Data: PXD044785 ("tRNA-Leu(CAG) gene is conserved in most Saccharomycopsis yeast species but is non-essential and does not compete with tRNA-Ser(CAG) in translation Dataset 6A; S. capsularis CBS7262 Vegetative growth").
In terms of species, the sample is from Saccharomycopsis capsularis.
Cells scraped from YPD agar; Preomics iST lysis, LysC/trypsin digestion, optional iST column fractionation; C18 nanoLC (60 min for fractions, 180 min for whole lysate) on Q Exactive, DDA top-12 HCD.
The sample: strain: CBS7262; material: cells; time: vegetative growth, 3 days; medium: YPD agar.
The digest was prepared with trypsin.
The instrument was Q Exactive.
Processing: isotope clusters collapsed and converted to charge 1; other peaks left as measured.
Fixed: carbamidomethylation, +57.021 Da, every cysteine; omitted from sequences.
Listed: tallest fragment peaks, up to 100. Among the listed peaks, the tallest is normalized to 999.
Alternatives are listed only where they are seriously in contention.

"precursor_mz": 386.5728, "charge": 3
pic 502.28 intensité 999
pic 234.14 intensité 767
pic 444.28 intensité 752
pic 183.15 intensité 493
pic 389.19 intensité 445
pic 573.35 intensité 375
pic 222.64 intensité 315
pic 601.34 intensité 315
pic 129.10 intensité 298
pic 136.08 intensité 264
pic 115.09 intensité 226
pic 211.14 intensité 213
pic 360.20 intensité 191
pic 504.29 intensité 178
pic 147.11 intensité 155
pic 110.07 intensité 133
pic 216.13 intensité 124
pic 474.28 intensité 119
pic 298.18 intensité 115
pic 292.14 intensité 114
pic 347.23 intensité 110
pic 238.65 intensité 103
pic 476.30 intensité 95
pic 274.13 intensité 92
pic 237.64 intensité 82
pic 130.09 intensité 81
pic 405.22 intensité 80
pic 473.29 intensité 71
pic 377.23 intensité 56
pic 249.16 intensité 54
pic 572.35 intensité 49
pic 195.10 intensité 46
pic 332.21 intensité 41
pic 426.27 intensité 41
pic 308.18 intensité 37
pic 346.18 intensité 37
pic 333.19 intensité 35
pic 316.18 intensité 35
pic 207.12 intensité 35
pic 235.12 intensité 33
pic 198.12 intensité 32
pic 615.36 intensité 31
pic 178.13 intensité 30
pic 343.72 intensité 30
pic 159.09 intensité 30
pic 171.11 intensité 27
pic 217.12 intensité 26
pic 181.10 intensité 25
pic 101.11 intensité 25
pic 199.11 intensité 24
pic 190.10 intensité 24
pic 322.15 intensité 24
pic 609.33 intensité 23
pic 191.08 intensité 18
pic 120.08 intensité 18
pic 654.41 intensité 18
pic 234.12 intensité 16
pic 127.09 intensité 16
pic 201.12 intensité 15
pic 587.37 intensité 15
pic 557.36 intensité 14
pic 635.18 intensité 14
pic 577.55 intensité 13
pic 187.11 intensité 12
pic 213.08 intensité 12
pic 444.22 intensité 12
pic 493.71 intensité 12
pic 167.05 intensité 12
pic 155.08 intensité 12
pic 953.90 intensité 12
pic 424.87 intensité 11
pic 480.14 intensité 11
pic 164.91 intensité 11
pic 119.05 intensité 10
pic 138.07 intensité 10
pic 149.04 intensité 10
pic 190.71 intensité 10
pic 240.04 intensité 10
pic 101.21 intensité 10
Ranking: {"GPHIVPLPISK": 0.99}
PTMs: none | Calculated mass: 1156.6968 Da | Mass error: -0.2 ppm | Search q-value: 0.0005 | Protein match: Mitochondrial 37S ribosomal protein (DASC09_002910, A0AAV5QE86) | Neutral mass: 1156.697 Da | Stretches of unproven order: G1-P2
Peak assignments:
* 101.11 = Imm-K
* 110.07 = Imm-H
* 127.09 = a2
* 129.10 = y1-H2O
* 130.09 = y1-NH3
* 147.11 = y1
* 155.08 = b2
* 216.13 = y2-H2O
* 217.12 = y2-NH3
* 222.64 = y4++
* 234.14 = y2
* 274.13 = b3-H2O
* 292.14 = b3
* 298.18 = int(PIS)
* 347.23 = y3
* 377.23 = a4
* 405.22 = b4
* 426.27 = y4-H2O
* 444.28 = y4
* 476.30 = a5
* 504.29 = b5
* 557.36 = y5
* 573.35 = a6
* 601.34 = b6